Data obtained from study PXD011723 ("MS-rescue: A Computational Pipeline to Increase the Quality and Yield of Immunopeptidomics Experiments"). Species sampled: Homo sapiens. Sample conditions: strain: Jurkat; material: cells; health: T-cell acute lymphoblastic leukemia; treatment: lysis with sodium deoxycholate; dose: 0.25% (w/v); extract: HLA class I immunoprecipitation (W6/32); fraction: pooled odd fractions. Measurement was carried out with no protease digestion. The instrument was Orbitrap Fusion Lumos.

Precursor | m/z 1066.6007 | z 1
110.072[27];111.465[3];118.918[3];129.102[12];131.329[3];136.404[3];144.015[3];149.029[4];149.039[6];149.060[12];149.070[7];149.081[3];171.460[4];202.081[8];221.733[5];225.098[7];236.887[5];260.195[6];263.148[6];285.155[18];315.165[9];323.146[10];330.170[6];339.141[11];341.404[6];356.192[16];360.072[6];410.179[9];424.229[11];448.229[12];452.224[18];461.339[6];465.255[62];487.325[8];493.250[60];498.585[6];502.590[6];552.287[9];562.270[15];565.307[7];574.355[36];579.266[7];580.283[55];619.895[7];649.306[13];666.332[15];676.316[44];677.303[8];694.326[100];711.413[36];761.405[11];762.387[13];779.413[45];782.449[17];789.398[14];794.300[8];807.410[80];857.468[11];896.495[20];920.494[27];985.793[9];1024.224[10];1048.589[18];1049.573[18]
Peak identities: 110.072 [H immonium], 129.102 [y1-H2O], 202.081 [internal SN], 225.098 [internal HS], 260.195 [y2], 285.155 [b3], 315.165 [internal SNI], 323.146 [internal NAH], 339.141 [internal HSN], 356.192 [b4], 410.179 [internal NAHS], 452.224 [internal HSNI], 465.255 [a5], 487.325 [y4], 493.250 [b5], 552.287 [a6], 562.270 [b6-H2O], 574.355 [y5], 580.283 [b6], 666.332 [a7], 676.316 [b7-H2O], 677.303 [b7-NH3], 694.326 [b7], 711.413 [y6], 779.413 [a8], 782.449 [y7], 789.398 [b8-H2O], 807.410 [b8], 896.495 [y8], 920.494 [b9], 1048.589 [p-H2O], 1049.573 [p-NH3]
Proposed peptides:
#1 AVNAHSNILK, probability 99%
Modifications: none; Calculated monoisotopic mass: 1065.5931 Da; Explained intensity: 79%; Bond coverage: 8 of 9; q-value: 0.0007; Protein's organism: Homo sapiens; Order taken from the database: A1-V2